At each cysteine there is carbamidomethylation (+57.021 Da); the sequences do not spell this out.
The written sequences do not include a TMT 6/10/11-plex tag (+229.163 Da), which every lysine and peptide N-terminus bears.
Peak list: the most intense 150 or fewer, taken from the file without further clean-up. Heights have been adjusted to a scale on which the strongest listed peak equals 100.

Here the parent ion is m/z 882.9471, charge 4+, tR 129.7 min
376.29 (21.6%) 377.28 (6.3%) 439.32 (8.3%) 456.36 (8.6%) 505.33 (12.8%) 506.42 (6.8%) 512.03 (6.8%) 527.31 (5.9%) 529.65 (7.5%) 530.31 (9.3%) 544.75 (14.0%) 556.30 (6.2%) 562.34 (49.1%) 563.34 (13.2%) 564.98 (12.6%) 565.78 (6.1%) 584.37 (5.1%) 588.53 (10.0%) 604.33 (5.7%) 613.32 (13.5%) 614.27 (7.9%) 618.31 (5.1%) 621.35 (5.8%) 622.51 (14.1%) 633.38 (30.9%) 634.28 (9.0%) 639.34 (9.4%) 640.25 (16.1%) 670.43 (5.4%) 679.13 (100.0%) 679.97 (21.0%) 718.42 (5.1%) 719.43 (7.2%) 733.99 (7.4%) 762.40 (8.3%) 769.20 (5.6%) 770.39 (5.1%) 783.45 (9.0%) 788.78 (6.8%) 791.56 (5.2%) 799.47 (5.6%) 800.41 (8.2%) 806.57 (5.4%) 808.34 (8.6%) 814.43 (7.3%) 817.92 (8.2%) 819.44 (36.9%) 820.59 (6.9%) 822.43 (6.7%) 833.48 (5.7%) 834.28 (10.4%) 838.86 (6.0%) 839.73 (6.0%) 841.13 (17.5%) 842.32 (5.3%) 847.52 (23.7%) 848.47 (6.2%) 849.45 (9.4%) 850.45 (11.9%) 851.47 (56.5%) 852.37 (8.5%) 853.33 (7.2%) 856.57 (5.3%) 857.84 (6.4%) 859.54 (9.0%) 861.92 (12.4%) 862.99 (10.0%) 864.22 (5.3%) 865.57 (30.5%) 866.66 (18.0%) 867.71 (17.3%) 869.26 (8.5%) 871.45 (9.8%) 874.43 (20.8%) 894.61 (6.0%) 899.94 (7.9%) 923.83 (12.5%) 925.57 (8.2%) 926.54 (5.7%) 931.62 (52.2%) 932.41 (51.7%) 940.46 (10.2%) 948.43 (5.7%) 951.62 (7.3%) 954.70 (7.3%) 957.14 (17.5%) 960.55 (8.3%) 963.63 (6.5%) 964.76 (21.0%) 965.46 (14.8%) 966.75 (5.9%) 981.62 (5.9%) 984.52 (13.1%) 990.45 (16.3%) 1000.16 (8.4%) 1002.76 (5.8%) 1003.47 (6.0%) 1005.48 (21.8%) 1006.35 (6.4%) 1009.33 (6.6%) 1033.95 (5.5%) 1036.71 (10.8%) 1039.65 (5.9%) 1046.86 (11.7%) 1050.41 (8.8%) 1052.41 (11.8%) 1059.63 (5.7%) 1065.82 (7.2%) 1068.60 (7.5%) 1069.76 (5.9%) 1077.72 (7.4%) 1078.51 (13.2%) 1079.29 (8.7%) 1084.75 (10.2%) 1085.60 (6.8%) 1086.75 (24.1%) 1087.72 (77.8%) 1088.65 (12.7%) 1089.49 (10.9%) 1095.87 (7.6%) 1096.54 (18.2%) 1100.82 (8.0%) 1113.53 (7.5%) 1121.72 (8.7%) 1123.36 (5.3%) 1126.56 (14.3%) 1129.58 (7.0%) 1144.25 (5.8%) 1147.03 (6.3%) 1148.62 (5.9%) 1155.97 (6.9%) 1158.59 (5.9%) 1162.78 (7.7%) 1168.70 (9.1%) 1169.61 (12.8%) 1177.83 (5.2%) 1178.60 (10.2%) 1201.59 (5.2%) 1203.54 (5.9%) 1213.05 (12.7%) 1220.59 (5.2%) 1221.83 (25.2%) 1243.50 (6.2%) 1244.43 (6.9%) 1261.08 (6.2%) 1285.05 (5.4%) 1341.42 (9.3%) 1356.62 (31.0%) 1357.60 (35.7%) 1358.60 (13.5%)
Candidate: VEGSPTEEANLPTELQDNSLSPAASEAGEK
Reliability: high, 90%
Elemental formula: C143[13C]8H244N36[15N]2O58
Share of listed intensity explained: 18%
Cleavages seen: 12 of 29
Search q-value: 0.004
From protein: Lipopolysaccharide-responsive and beige-like anchor protein (LRBA, P50851)
Species: Homo sapiens
Residues whose order the peaks leave open: V1-T6, E7-A9, P12-E14, L15-L20, S21-A24
Peak assignments: y1 (376.29), y1 M+1 (377.28), y2 (505.33), y3 (562.34), y3 M+1 (563.34), b4-H2O (584.37), y10++ (588.53), y4 (633.38), y4 M+1 (634.28), b11++ (679.13), y5 (762.40), b6 (800.41), y6 (849.45), y16++ (923.83), b9 (1129.58), b10 (1243.50), b11 (1356.62)

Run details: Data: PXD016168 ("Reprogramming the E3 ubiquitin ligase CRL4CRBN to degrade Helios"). Organism of origin: Homo sapiens. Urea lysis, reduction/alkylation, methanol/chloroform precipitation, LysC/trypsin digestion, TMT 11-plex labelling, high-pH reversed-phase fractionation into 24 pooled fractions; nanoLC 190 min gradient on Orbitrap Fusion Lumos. Experimental condition: run type: fraction series; strain: Jurkat; material: cells; health: T-cell acute lymphoblastic leukemia cell line; time: 4 hours; tmt channels: vehicle (DMSO) x3, ALV1 1 µM, ALV2 1 µM; fraction: 4. Proteolysis: trypsin. The peptide ions were fragmented by CID; the mass spectrometer was Orbitrap Fusion Lumos. Fragment masses are of low resolution, good to about 0.5 m/z.